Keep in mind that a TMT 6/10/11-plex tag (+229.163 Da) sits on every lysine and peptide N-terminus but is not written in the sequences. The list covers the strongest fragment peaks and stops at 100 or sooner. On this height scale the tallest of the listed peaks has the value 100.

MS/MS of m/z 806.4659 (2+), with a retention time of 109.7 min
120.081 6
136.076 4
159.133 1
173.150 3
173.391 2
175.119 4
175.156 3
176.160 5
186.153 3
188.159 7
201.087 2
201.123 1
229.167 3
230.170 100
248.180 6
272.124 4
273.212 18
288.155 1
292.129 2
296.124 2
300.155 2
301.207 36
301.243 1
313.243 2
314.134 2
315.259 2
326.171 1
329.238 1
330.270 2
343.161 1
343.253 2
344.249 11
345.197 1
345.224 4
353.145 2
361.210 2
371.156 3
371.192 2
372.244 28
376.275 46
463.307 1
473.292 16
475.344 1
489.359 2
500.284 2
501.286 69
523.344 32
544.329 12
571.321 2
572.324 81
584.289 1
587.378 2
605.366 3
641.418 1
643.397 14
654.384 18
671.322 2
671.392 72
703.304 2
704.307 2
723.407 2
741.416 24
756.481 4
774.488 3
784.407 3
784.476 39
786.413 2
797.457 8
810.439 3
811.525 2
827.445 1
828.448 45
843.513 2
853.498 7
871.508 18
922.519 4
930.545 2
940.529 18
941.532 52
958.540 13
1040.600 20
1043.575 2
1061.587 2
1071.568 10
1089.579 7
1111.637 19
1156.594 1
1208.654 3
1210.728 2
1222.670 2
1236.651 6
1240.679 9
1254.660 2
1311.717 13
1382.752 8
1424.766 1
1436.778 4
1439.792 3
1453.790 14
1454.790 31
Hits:
- AAEAVLSSMFK (99%)
Bonds covered: 10 of 10
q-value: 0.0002
Measured neutral mass: 1610.917 Da
Order not shown by the fragments: none
Peaks accounted for: immonium F 120.081 | int. AE 201.087 | int. LS 201.123 | whole tag 230.170 | int. AEA 272.124 | a1 273.212 | int. LSS 288.155 | int. EAV 300.155 | b1 301.207 | a2 344.249 | int. AEAV 371.192 | b2 372.244 | y1 376.275 | a3 473.292 | b3 501.286 | y2 523.344 | a4 544.329 | b4 572.324 | a5 643.397 | y3 654.384 | b5 671.392 | y4-H2O 723.407 | y4 741.416 | a6 756.481 | b6 784.476 | precursor-H2O^2 797.457 | y5-H2O 810.439 | y5 828.448 | a7 843.513 | b7-H2O 853.498 | b7 871.508 | a8 930.545 | b8-H2O 940.529 | y6 941.532 | b8 958.540 | y7 1040.600 | a9 1061.587 | b9-H2O 1071.568 | b9 1089.579 | y8 1111.637 | a10 1208.654 | y9-H2O 1222.670 | b10 1236.651 | y9 1240.679 | y10 1311.717

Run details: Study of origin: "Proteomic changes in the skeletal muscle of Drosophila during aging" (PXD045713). This one is from Drosophila melanogaster. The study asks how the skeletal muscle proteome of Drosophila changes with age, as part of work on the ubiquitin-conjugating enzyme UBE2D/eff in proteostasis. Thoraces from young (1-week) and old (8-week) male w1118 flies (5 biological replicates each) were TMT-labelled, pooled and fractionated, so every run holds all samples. Sample details: run type: fraction series; strain: w1118; material: thorax (skeletal muscle), male; mixed conditions: age 1 week and 8 weeks; fraction: 10. Protein cleavage by trypsin. The spectra come from Orbitrap Fusion, and fragmentation was by HCD.